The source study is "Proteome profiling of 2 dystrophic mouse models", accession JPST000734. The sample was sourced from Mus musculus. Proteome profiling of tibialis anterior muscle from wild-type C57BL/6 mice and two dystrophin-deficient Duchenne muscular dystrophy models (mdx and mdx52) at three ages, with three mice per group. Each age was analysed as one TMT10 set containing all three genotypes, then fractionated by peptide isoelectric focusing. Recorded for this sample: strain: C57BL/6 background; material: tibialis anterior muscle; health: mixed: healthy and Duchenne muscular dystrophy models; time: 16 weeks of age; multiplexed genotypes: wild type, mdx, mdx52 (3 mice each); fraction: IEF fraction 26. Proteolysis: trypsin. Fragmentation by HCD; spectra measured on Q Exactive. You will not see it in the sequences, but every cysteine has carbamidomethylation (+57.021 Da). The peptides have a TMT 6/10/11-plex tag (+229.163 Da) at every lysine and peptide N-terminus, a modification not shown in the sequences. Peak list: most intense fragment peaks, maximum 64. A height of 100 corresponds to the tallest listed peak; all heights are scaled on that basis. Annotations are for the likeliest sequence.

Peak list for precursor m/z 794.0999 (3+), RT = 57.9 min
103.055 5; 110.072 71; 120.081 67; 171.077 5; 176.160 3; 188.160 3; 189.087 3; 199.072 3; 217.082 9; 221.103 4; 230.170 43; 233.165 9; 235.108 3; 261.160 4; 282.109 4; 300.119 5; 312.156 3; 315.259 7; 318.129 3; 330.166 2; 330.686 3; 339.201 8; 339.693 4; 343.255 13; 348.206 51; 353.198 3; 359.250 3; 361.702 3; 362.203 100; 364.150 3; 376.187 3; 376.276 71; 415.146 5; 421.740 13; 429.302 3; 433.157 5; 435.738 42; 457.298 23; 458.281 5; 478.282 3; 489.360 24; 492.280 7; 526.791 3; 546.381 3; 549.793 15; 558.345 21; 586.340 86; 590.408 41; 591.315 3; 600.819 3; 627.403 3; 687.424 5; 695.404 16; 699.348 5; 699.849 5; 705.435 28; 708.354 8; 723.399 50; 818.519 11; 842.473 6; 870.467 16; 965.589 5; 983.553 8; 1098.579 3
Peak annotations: imm H 110.072, imm F 120.081, int. N[Deamidated]T-CO 189.087, int. N[Deamidated]T-H2O 199.072, int. N[Deamidated]T 217.082, cleaved tag 230.170, int. FL-CO 233.165, int. FL 261.160, int. N[Deamidated]TT-H2O 300.119, int. LN[Deamidated]T-H2O 312.156, a1 315.259, int. N[Deamidated]TT 318.129, int. LN[Deamidated]T 330.166, b1 343.255, b4-H2O++ 353.198, y1-NH3 359.250, b4++ 362.203, int. TDF 364.150, int. FLN[Deamidated] 376.187, y1 376.276, a2 429.302, int. N[Deamidated]TTD 433.157, b5++ 435.738, b2 457.298, y2 489.360, b6++ 492.280, b7++ 549.793, a3 558.345, b3 586.340, y3 590.408, b8-H2O++ 591.315, y4-H2O 687.424, a4 695.404, b10-H2O++ 699.348, b10-H2O++ 13C 699.849, y4 705.435, b10++ 708.354, b4 723.399, y5 818.519, a5 842.473, b5 870.467, y6 965.589, b6 983.553, b7 1098.579
Peptide: LNEHFLN[Deamidated]TTDFLDTIK, probability 0.99
Modified residues: deamidation on N7; Calculated mass: 2379.2728 Da; Precursor error: +2.1 ppm; Bonds covered: 13 of 15; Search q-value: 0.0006